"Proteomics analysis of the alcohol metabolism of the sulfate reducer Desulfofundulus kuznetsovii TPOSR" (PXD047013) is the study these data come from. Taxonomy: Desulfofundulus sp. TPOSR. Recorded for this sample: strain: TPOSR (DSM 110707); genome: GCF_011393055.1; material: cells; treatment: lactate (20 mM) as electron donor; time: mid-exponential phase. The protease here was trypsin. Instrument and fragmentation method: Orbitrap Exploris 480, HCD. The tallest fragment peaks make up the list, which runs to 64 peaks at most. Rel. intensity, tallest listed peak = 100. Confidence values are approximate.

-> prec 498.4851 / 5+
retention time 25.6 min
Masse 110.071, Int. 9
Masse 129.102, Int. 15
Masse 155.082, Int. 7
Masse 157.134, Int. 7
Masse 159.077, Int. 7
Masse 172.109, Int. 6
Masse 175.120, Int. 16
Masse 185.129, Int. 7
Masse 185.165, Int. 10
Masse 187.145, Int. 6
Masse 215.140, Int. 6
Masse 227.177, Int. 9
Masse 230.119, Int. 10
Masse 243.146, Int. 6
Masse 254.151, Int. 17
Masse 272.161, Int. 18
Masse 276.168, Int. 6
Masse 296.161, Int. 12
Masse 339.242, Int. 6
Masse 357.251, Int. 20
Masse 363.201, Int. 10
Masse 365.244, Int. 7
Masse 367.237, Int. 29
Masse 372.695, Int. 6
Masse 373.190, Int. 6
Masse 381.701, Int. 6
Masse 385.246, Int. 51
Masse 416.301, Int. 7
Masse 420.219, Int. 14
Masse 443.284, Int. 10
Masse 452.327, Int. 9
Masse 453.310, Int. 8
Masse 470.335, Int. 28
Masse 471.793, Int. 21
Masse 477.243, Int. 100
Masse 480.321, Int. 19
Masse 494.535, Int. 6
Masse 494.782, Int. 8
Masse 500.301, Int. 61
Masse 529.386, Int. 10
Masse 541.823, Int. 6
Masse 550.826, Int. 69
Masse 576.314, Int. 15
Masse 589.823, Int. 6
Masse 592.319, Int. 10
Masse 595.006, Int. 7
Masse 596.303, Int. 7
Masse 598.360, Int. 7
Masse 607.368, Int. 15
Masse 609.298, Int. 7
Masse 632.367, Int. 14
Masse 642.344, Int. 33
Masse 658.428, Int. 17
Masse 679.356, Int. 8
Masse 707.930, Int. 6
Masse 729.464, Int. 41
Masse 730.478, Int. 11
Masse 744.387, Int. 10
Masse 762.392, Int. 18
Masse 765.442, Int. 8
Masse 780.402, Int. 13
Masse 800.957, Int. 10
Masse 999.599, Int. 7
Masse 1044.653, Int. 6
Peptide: QALADAGLEPKDIHKVILVGGSTR - low; QALADAGLEPKDIHKVLLVGGSTR - low
The I/L forms fit the peaks equally well.
Precursor neutral mass: 2487.389 Da
Assigned peaks (first sequence):
175.120 y1
276.168 y2
363.201 y3
420.219 y4
477.243 y5
576.314 y6
230.119 y5-H2O++
296.161 b3-NH3
609.298 b7-H2O
596.303 b12-H2O++
172.109 a2
110.071 imm(H)